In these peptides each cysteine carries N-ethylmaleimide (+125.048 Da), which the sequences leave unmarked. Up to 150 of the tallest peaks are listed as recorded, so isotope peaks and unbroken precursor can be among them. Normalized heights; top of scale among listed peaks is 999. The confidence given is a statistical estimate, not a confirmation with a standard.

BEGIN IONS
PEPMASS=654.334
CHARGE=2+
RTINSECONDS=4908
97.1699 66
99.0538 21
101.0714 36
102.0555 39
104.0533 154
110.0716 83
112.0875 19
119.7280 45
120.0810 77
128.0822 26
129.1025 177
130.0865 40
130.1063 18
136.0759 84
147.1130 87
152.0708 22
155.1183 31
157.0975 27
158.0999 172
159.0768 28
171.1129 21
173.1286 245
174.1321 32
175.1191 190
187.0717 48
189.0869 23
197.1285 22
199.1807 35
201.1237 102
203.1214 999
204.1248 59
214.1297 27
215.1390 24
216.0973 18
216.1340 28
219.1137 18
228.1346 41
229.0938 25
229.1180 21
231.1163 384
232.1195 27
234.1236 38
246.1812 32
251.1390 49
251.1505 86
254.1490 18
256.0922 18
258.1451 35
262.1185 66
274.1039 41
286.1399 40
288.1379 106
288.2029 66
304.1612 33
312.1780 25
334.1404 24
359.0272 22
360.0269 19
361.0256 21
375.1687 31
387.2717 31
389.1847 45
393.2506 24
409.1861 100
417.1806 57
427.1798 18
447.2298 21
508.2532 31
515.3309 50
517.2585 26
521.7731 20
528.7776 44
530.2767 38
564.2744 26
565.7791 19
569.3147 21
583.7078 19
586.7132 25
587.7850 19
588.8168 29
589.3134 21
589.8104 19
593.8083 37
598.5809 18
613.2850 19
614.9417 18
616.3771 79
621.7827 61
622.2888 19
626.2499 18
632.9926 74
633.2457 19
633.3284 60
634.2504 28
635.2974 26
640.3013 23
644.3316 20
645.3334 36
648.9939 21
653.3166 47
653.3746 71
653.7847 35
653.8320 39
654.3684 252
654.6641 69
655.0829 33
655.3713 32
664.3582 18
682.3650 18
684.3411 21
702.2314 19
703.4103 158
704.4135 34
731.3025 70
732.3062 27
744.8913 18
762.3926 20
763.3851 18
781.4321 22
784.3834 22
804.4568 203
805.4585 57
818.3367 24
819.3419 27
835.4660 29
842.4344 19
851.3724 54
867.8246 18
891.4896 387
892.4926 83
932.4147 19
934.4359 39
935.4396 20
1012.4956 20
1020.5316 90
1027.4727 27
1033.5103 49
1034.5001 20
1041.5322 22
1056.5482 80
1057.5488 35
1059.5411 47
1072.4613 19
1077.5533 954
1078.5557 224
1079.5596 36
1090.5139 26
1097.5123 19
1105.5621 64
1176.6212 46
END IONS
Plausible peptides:
1. MVGESTSTQVLR | 0.99
Modifications: none; Molecular formula: C53H94N16O20S; Cleavages seen: 11 of 11; Protein match: Formin-like protein (Frl, Q9VUC6); Protein's organism: Drosophila melanogaster; Residues whose order the peaks leave open: none
Assigned peaks: a2+ = 203.1214; y10+ = 1077.5533; y8+ = 891.4896; b2+ = 231.1163; y10+ isotope = 1078.5557; y7+ = 804.4568; y1+ = 175.1191; internal-VG-CO = 129.1025; y6+ = 703.4103; M immonium = 104.0533; b3+ = 288.1379; y9+ = 1020.5316; y8+ isotope = 892.4926; y5+ = 616.3771; y2+ = 288.2029; a2+ isotope = 204.1248; b4+ = 417.1806; y7+ isotope = 805.4585; y4+ = 515.3309; internal-GE = 187.0717; y10-H2O+ = 1059.5411; y11+ = 1176.6212; a4+ = 389.1847; internal-GES = 274.1039; internal-QV = 228.1346; internal-VGE = 286.1399; E immonium = 102.0555; y10-H2O++ = 530.2767; y10+ 2nd isotope = 1079.5596; precursor-H2O++ = 645.3334; Q immonium = 101.0714; y6+ isotope = 704.4135; y3+ = 387.2717; y11++ = 588.8168; internal-GE-CO = 159.0768; b2+ isotope = 232.1195; internal-VG = 157.0975; internal-ST = 189.0869; y11++ isotope = 589.3134; R-NH3 immonium = 112.0875; y11++ 2nd isotope = 589.8104; internal-GES-H2O = 256.0922; internal-VG-CO isotope = 130.1063

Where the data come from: The origin of the sample is Drosophila melanogaster. Conditions of this sample: strain: S2R+; material: cells; genotype: control knockdown (lacZ dsRNA). The enzyme used for digestion was trypsin. Spectra were recorded on Q Exactive Plus using HCD fragmentation.